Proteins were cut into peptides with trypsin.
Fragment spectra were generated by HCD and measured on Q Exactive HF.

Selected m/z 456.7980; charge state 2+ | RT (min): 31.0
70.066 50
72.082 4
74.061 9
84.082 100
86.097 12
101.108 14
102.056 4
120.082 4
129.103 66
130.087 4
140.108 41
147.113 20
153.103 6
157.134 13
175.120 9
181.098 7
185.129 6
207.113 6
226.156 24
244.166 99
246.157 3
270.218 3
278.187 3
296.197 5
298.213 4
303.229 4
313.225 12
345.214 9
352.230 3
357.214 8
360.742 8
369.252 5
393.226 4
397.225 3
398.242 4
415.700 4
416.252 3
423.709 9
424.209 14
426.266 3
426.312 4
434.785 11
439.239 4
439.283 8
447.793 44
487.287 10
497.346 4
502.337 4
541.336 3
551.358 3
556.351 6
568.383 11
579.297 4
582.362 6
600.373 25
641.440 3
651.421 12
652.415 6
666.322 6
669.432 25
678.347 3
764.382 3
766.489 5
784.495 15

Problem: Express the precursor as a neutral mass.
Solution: Neutral mass: 911.581 Da; formula: (m/z − 1.00728) × 2.

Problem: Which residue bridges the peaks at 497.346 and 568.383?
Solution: The distance between the peaks is 71.037, which fits the residue mass of alanine (A), 71.037.

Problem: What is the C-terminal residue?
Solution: The residue is lysine (K).

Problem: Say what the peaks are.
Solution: 147.113 y1 | 244.166 y2 | 345.214 y3 | 416.252 y4 | 487.287 y5 | 600.373 y6 | 784.495 y7 | 313.225 b2 | 426.312 b3 | 497.346 b4 | 568.383 b5 | 669.432 b6 | 766.489 b7 | 129.103 y1-H2O | 130.087 y1-NH3 | 226.156 y2-H2O | 398.242 y4-H2O | 582.362 y6-H2O | 296.197 b2-NH3 | 551.358 b5-NH3 | 651.421 b6-H2O | 101.108 a1 | 641.440 a6 | 447.793 precursor-H2O 2+ | 157.134 internal LA-CO | 185.129 internal LA | 270.218 internal K[+56.0262]L-CO | 298.213 internal K[+56.0262]L | 357.214 internal LAAT | 369.252 internal K[+56.0262]LA | 70.066 imm P | 74.061 imm T | 84.082 imm K-NH3 | 86.097 imm L/I

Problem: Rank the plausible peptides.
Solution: KK[+56.0262]LAATPK 85%

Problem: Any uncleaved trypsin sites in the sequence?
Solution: The count is 1, after K1.

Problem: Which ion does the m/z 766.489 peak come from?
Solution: That peak, m/z 766.489, is b7: the first 7 residues (KKLAATP), charge 1+.

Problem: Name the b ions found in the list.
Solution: b2, b3, b4, b5, b6 and b7.